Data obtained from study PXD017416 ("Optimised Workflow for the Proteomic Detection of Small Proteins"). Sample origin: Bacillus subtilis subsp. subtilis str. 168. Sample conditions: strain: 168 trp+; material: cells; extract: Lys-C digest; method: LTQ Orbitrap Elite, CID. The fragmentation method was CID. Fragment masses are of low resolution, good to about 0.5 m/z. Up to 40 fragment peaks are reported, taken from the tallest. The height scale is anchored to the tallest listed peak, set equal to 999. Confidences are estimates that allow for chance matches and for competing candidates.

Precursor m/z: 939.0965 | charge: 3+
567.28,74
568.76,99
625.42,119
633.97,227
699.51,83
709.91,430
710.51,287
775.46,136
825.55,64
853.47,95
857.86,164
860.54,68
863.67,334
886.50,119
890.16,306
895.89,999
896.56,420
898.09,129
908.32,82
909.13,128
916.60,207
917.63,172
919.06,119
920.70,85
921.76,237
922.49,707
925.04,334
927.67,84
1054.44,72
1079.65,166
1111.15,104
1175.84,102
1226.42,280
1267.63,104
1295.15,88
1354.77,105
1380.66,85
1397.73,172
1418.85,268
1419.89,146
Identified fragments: a5 at 567.28, b10(2+) at 633.97, b11(2+) at 699.51, y13(2+) at 709.91, y14(2+) at 775.46, b7-H2O at 853.47, y22(3+) at 863.67, y23(3+) at 895.89, y8 at 916.60, y18(2+) at 1054.44, y9 at 1079.65, y19(2+) at 1111.15, y20(2+) at 1175.84, y21(2+) at 1226.42, b11 at 1397.73, y13 at 1418.85, y13+i at 1419.89
First choice: [Carbamyl]-SPHTEIYEHEMPGGQYSNLQQQAK
Confidence in the match: outside chance
Other candidates: -